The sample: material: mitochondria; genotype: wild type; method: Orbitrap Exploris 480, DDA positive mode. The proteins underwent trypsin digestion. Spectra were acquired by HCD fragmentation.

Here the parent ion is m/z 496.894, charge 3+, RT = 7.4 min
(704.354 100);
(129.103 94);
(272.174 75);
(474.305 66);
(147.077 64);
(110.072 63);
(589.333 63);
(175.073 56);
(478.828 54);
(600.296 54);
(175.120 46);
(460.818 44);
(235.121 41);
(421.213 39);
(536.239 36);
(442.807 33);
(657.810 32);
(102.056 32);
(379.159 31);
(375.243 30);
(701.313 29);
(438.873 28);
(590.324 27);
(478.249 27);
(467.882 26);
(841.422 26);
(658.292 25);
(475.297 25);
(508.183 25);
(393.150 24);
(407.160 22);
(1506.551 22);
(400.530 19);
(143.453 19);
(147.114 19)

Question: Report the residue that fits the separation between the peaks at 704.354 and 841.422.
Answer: Delta = 137.068; match: histidine (H) (residue mass 137.059).

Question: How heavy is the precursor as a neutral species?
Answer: It comes to 1487.660 Da, via (m/z − 1.00728) × 3.

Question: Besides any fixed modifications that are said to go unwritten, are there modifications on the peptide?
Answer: No.

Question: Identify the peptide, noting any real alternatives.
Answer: SSDKDDHDDVVTR
Confidence: 0.99

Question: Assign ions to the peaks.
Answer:
- 175.120: y1+
- 474.305: y4+
- 589.333: y5+
- 704.354: y6+
- 841.422: y7+
- 421.213: y7++
- 536.239: y9++
- 600.296: y10++
- 400.530: y10+++
- 657.810: y11++
- 438.873: y11+++
- 701.313: y12++
- 467.882: y12+++
- 175.073: b2+
- 393.150: b7++
- 508.183: b9++
- 147.077: a2+
- 110.072: immonium H